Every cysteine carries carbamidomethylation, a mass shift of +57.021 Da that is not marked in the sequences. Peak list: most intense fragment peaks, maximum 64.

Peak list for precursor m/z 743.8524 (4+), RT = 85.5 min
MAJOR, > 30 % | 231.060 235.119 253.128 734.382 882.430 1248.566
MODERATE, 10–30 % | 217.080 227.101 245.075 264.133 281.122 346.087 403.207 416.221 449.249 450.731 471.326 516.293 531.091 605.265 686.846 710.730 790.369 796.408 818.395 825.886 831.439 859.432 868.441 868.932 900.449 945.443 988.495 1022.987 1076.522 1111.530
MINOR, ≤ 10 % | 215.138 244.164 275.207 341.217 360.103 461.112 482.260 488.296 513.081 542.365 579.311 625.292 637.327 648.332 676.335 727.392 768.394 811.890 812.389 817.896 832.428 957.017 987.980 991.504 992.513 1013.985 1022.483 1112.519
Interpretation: GDGPGASRPGSTAHPPHAIPNS(ph)PPSTPVPH [probable, 90%]
Mods: phosphorylation on S22; Precursor error: +2.6 ppm; Share of listed intensity explained: 52%; Cleavages seen: 10 of 29; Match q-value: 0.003; Precursor neutral mass: 2971.380 Da; Specificity: one end was not made by the enzyme; Order not fixed by the main ion series: G1-H14, P15-H17, P20-N21, S25-T26, P27-V28, P29-H30
Peaks accounted for: 253.13 [y2] | 449.25 [y4] | 637.33 [y6] | 734.38 [y7] | 831.44 [y8] | 416.22 [y8 2+] | 605.27 [y11 2+] | 1248.57 [b14] | 790.37 [b17 2+] | 825.89 [b18 2+] | 882.43 [b19 2+] | 987.98 [b21 2+] | 235.12 [y2-H2O] | 900.45 [y9-H3PO4] | 450.73 [y9-H3PO4 2+] | 648.33 [y13-H3PO4 2+] | 403.21 [int(AHPP)] | 482.26 [int(PSTPV)] | 516.29 [int(PPHAI)] | 579.31 [int(PPSTPV)]

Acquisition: Organisms in this study: Macaca mulatta and Rattus norvegicus. Conditions of this sample: material: dorsolateral prefrontal cortex; time: 28.6 years of age; age group: aged; extract: heat-stable fraction, TiO2 phosphopeptide enrichment. Proteins were digested with trypsin. Measurements were performed with Q Exactive as the instrument.